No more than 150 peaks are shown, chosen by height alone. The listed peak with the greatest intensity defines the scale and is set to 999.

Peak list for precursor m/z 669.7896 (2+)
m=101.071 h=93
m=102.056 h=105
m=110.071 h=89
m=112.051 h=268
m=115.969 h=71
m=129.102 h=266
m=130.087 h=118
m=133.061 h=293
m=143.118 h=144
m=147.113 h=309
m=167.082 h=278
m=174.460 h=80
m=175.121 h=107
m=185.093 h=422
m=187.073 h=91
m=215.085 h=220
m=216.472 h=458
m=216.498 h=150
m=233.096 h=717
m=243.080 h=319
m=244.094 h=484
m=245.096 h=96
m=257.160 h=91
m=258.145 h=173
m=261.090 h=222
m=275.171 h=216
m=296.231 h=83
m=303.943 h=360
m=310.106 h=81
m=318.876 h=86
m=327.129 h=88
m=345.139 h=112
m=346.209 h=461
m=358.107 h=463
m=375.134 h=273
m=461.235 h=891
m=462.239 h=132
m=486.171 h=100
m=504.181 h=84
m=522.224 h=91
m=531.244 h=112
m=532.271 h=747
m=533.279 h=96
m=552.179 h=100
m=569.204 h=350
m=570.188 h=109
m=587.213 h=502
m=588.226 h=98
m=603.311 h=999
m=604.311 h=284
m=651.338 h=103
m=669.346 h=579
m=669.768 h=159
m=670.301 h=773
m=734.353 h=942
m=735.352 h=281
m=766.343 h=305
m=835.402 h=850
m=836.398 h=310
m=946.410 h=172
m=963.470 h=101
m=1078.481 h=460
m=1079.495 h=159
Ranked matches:
* EMGGEQSVQMSR: 90%
Modifications: none
Calculated monoisotopic mass: 1337.5704 Da
Error: -4.3 ppm
Share of listed intensity explained: 26%
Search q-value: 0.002
From protein: Microtubule-actin cross-linking factor 1, isoforms 1/2/3/4 (Macf1, Q9QXZ0)
Protein positions: 2951-2962
Protein's organism: Mus musculus
Residues whose order the peaks leave open: E1-M2, Q6-Q9, M10-S11
Assigned peaks:
  101.071 Q immonium
  102.056 a1
  175.121 y1
  233.096 a2
  243.080 b2-H2O
  244.094 int. GGE
  245.096 int. GGE 13C
  261.090 b2
  327.129 int. EQS-H2O
  345.139 int. EQS
  375.134 b4
  486.171 b5-H2O
  504.181 b5
  531.244 y10-NH3²⁺
  835.402 y7
  836.398 y7 13C
  946.410 b9
  1078.481 y10

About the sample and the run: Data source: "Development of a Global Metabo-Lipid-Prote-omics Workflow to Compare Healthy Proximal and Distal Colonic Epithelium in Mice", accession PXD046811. The sample originates from Mus musculus. Conditions of this sample: genotype: wild type; health: healthy. Digestion was done with trypsin. The instrument was Q Exactive HF-X, and the fragmentation method was HCD.